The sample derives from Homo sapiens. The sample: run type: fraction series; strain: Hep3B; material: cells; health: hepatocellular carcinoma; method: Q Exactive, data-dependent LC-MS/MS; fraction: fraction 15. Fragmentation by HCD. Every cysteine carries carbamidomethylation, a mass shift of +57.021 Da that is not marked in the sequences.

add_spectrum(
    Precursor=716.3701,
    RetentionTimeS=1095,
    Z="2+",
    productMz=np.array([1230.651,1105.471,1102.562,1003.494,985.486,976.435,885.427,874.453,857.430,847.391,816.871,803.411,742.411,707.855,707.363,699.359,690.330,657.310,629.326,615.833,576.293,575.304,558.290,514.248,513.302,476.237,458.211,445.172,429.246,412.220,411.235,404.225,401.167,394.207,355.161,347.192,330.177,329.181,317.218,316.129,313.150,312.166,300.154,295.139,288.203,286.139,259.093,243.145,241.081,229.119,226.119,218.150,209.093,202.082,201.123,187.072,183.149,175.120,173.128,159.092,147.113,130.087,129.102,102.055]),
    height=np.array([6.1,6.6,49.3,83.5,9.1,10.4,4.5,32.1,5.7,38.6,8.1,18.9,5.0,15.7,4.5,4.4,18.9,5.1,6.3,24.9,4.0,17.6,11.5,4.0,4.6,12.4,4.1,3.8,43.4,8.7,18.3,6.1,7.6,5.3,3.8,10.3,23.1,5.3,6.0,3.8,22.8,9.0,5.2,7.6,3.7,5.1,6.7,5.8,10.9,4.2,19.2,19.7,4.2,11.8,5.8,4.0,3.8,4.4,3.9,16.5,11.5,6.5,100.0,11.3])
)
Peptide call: SNKVEAIDVEEAK, confident
PTMs: none | Chemical formula: C60H102N16O24 | Calculated monoisotopic mass: 1430.7253 Da | Explained intensity: 76% | Bond coverage: 11 of 12 | Protein: DNA replication licensing factor MCM4 (MCM4, P33991) | Observed mass: 1430.726 Da | Stretches of unproven order: S1-N2
Assignments: y1-H2O at 129.10, y9 at 1003.49, y10 at 1102.56, b4 at 429.25, y8 at 874.45, y11++ at 615.83, b3 at 330.18, b3-NH3 at 313.15, y2 at 218.15, y7 at 803.41, y6 at 690.33, b4-H2O at 411.24, y5 at 575.30, precursor-NH3++ at 707.86, y4 at 476.24, b2 at 202.08, b5 at 558.29, y1 at 147.11, imm(E) at 102.06, int. EE-H2O at 241.08, y3 at 347.19, y9-H2O at 985.49, b3-H2O at 312.17, b4-NH3 at 412.22, int. EE at 259.09, y1-NH3 at 130.09, b6 at 629.33, y11 at 1230.65, int. NK at 243.15, y2-NH3 at 201.12, b8 at 857.43, y3-H2O at 329.18, int. VEA at 300.15, b7 at 742.41, precursor-H2O++ at 707.36, int. VE at 229.12